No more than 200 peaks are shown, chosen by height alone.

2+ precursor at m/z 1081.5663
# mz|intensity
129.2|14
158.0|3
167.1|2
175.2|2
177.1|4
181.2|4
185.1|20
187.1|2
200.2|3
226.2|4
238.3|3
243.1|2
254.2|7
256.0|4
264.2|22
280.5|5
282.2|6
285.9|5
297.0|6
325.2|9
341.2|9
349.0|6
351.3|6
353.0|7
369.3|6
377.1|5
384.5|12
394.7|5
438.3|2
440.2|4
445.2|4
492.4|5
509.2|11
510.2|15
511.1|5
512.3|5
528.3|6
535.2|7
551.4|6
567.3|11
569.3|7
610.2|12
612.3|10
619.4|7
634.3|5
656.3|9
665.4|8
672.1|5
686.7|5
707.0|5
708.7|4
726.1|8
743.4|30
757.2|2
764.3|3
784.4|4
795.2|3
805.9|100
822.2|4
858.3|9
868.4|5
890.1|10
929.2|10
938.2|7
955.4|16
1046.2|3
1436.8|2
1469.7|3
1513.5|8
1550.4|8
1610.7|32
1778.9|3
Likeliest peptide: AKPSPAPPSTTTAPDASGPQKR, very high, 99%
Modified residues: none
Molecular formula: C92H152N28O32
Calculated mass: 2161.1127 Da
Mass error: +2.5 ppm
Matched intensity: 50%
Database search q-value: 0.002
Measured neutral mass: 2161.118 Da
Peak labels: 158.0 = y1-NH3 | 175.2 = y1 | 200.2 = b2 | 297.0 = b3 | 509.2 = b11-H2O^2 | 510.2 = y4-H2O | 511.1 = y4-H2O isotope | 528.3 = y4 | 535.2 = b6-NH3 | 567.3 = y5-H2O | 656.3 = y13-H2O^2 | 665.4 = y13^2 | 708.7 = y14^2 | 743.4 = y7 | 805.9 = y16^2 | 858.3 = y8 | 890.1 = y18^2 | 955.4 = y9 | 1046.2 = y21^2 | 1513.5 = y15 | 1610.7 = y16 | 1778.9 = y18

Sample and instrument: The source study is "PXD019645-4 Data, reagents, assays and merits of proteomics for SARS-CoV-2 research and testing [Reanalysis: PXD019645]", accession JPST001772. The proteins had been digested by trypsin. Mass spectrometer: Orbitrap Fusion Lumos. Fragment masses are of low resolution, good to about 0.5 m/z.